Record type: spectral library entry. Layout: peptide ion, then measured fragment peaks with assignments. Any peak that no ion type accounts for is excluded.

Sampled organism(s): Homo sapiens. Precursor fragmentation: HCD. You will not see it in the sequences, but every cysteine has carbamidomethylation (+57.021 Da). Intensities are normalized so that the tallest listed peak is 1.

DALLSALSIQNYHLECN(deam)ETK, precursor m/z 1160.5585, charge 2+
187.0718:0.31 [b2]
201.1246:0.07 [internal LS]
248.1603:0.13 [y2]
272.1600:0.10 [a3]
300.1557:1.00 [b3]
359.1909:0.14 [y3-H2O]
377.2004:0.16 [y3]
413.2393:0.27 [b4]
482.2614:0.13 [b5-H2O]
492.2307:0.13 [y4]
500.2719:0.13 [b5]
553.2997:0.37 [b6-H2O]
571.3070:0.29 [b6]
652.2650:0.32 [y5]
684.3939:0.12 [b7]
753.4201:0.14 [b8-H2O]
781.3008:0.41 [y6]
894.3883:0.33 [y7]
910.9249:0.14 [y15²⁺]
954.4451:0.29 [y16²⁺]
1031.4434:0.36 [y8]
1152.0530:0.32 [prec-NH3²⁺]
1194.5082:0.15 [y9]
1289.6659:0.11 [b12]
1308.5497:0.40 [y10]
1419.6042:0.45 [y11-NH3]
1436.6239:0.35 [y11]
1549.7032:0.29 [y12]
1636.7355:0.97 [y13]
1668.8517:0.15 [b15]
1749.8167:0.37 [y14]
1820.8616:0.14 [y15]
1907.8920:0.59 [y16]
Confidence: secure, 99%